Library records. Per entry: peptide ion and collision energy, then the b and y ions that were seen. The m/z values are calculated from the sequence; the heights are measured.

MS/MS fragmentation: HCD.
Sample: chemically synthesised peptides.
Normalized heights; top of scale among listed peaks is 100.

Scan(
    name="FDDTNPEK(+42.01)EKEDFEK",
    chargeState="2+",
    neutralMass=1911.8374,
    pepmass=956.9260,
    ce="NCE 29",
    peaks=[(147.113,22,"y1"),(263.103,27,"b2"),(276.155,19,"y2"),(378.130,33,"b3"),(423.224,28,"y3"),(479.177,23,"b4"),(538.251,17,"y4"),(593.220,16,"b5"),(660.820,53,"y10++"),(667.293,19,"y5"),(717.841,16,"y11++"),(768.365,15,"y12++"),(795.388,21,"y6"),(825.878,17,"y13++"),(883.392,8,"y14++"),(924.431,21,"y7"),(989.421,2,"b8"),(1094.536,18,"y8"),(1118.464,3,"b9"),(1223.579,8,"y9"),(1320.632,100,"y10"),(1434.675,11,"y11"),(1490.628,6,"b12")]
)

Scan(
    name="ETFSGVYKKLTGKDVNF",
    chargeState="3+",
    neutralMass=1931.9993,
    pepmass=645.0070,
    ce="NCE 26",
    peaks=[(166.086,90,"y1"),(231.098,35,"b2"),(280.129,15,"y2"),(511.287,10,"y9++"),(577.316,15,"b10++"),(622.320,25,"y5"),(656.867,20,"y11++"),(679.341,20,"y6"),(706.401,15,"y12++"),(734.912,55,"y13++"),(778.428,85,"y14++"),(780.389,35,"y7"),(827.446,10,"b15++"),(851.962,100,"y15++"),(884.467,35,"b16++"),(893.473,20,"y8"),(902.486,15,"y16++")]
)

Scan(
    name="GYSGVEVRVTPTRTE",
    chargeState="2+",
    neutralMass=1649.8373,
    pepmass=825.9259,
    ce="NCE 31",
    peaks=[(148.060,6,"y1"),(221.092,22,"b2"),(249.108,9,"y2"),(308.124,4,"b3"),(365.146,6,"b4"),(405.209,2,"y3"),(464.214,7,"b5"),(480.267,5,"y8++"),(529.801,100,"y9++"),(593.257,4,"b6"),(594.323,2,"y10++"),(603.310,23,"y5"),(672.367,11,"y12++"),(692.325,3,"b7"),(701.875,52,"b13++"),(704.357,18,"y6"),(715.884,12,"y13++"),(752.399,29,"b14++"),(803.426,25,"y7"),(848.426,12,"b8"),(947.495,4,"b9"),(1048.542,18,"b10"),(1058.595,3,"y9"),(1246.643,3,"b12")]
)

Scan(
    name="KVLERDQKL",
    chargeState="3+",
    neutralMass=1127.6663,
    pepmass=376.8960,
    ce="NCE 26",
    peaks=[(132.102,12,"y1"),(228.171,2,"b2"),(260.197,4,"y2"),(371.216,100,"b6++"),(388.255,6,"y3"),(394.717,6,"y6++"),(435.246,6,"b7++"),(451.259,37,"y7++"),(499.293,9,"b8++"),(500.793,52,"y8++"),(788.426,15,"y6"),(869.484,10,"b7"),(901.510,4,"y7")]
)

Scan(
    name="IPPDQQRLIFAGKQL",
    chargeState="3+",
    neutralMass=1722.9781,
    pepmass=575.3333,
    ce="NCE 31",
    peaks=[(132.102,4,"y1"),(211.144,43,"b2"),(260.160,15,"y2"),(388.255,2,"y3"),(445.277,7,"y4"),(474.767,7,"b8++"),(516.314,7,"y5"),(651.388,7,"y11++"),(663.382,11,"y6"),(708.902,4,"y12++"),(732.920,4,"b13++"),(757.428,100,"y13++"),(805.954,28,"y14++"),(948.526,2,"b8")]
)

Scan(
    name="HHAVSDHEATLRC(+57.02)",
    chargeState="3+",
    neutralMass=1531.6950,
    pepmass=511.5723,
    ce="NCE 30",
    peaks=[(138.066,4,"b2++"),(179.048,13,"y1"),(275.125,58,"b2"),(324.148,14,"b6++"),(335.150,5,"y2"),(346.162,6,"b3"),(392.678,44,"b7++"),(443.714,38,"y7++"),(448.234,5,"y3"),(457.199,46,"b8++"),(492.718,12,"b9++"),(501.227,5,"y8++"),(532.263,5,"b5"),(543.242,5,"b10++"),(544.743,15,"y9++"),(549.281,40,"y4"),(594.277,29,"y10++"),(620.318,96,"y5"),(629.796,100,"y11++"),(647.290,52,"b6"),(698.325,53,"y12++"),(749.361,72,"y6"),(784.349,4,"b7"),(886.420,9,"y7"),(1001.447,3,"y8"),(1088.479,10,"y9"),(1187.547,6,"y10")]
)

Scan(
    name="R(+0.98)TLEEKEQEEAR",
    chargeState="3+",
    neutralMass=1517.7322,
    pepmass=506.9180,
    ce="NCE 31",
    peaks=[(175.119,8,"y1"),(246.156,30,"y2"),(259.140,4,"b2"),(316.654,1,"y5++"),(375.199,16,"y3"),(444.227,1,"b7++"),(445.222,27,"y7++"),(504.241,22,"y4"),(509.744,48,"y8++"),(574.265,74,"y9++"),(630.807,100,"y10++"),(632.300,20,"y5"),(672.818,5,"b11++"),(681.331,30,"y11++"),(761.342,24,"y6"),(889.437,7,"y7"),(1018.480,6,"y8"),(1147.523,2,"y9")]
)

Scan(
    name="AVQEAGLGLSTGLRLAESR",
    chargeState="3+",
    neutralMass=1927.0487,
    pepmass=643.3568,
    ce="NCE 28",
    peaks=[(171.113,16,"b2"),(175.119,2,"y1"),(262.151,10,"y2"),(299.171,17,"b3"),(428.214,13,"b4"),(499.251,7,"b5"),(501.788,3,"y9++"),(545.304,14,"y10++"),(556.273,6,"b6"),(575.315,2,"y5"),(601.846,10,"y11++"),(630.357,77,"y12++"),(669.357,3,"b7"),(686.899,16,"y13++"),(715.410,100,"y14++"),(750.928,82,"y15++"),(815.450,86,"y16++"),(879.479,50,"y17++")]
)

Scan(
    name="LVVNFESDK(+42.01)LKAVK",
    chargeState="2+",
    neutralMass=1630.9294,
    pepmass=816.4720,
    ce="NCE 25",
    peaks=[(147.113,14,"y1"),(213.160,37,"b2"),(246.181,3,"y2"),(312.228,10,"b3"),(317.218,17,"y3"),(426.271,5,"b4"),(445.313,5,"y4"),(573.340,4,"b5"),(660.862,38,"y11++"),(693.885,11,"b12++"),(702.382,9,"b6"),(710.396,100,"y12++"),(728.503,6,"y6"),(743.419,4,"b13++"),(759.930,12,"y13++"),(843.530,4,"y7"),(930.562,25,"y8"),(1059.604,25,"y9"),(1206.673,22,"y10"),(1320.716,29,"y11"),(1386.763,9,"b12"),(1419.784,13,"y12"),(1485.831,10,"b13")]
)